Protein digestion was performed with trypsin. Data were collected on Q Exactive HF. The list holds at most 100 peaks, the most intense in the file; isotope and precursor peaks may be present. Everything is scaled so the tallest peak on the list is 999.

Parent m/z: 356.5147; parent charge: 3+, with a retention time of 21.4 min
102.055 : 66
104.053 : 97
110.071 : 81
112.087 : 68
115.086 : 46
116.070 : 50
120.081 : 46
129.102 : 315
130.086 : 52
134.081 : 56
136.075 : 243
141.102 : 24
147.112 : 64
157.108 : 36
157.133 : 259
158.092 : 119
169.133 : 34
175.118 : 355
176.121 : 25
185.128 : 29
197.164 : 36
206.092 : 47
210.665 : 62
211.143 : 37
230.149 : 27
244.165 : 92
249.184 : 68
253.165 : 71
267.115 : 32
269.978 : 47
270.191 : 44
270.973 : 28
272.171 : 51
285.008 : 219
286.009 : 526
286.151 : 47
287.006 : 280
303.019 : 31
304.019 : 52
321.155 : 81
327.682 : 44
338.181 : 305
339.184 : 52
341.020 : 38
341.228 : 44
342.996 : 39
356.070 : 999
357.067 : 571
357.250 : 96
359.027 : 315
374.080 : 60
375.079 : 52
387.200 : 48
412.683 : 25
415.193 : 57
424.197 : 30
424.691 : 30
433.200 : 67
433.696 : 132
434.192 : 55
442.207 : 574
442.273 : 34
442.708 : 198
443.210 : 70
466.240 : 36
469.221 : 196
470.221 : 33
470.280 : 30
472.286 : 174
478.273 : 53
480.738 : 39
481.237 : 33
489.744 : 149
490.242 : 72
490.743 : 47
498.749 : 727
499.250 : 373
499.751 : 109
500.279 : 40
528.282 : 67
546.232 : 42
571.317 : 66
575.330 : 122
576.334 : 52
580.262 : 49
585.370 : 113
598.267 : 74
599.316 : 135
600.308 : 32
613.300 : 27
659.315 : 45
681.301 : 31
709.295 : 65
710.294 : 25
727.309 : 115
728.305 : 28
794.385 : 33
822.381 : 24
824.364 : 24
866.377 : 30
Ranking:
#1 ALREEMYR [99%]
Chemical formula: C45H74N14O14S
Error: -0.6 ppm
Intensity explained: 47%
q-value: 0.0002
Measured neutral mass: 1066.522 Da
Stretches of unproven order: none
Interpreted peaks: 498.749 y7^2+; 442.207 y6^2+; 499.250 y7^2+ iso1; 175.118 y1; 338.181 y2; 157.133 a2; 136.075 imm Y; 442.708 y6^2+ iso1; 469.221 y3; 489.744 y7-H2O^2+; 599.316 b5; 433.696 y6-NH3^2+; 158.092 y1-NH3; 727.309 y5; 499.751 y7^2+ iso2; 104.053 imm M; 321.155 y2-NH3; 598.267 y4; 490.242 y7-H2O^2+ iso1; 443.210 y6^2+ iso2; 112.087 imm R-NH3; 433.200 y6-H2O^2+; 571.317 a5; 102.055 imm E; 709.295 y5-H2O; 415.193 REE internal; 339.184 y2 iso1; 490.743 y7-H2O^2+ iso2; 286.151 RE internal; 341.228 b3; 270.191 LR internal; 546.232 REEM internal; 157.108 y1-H2O; 470.221 y3 iso1; 866.377 y6-NH3; 185.128 b2; 176.121 y1 iso1; 710.294 y5-H2O iso1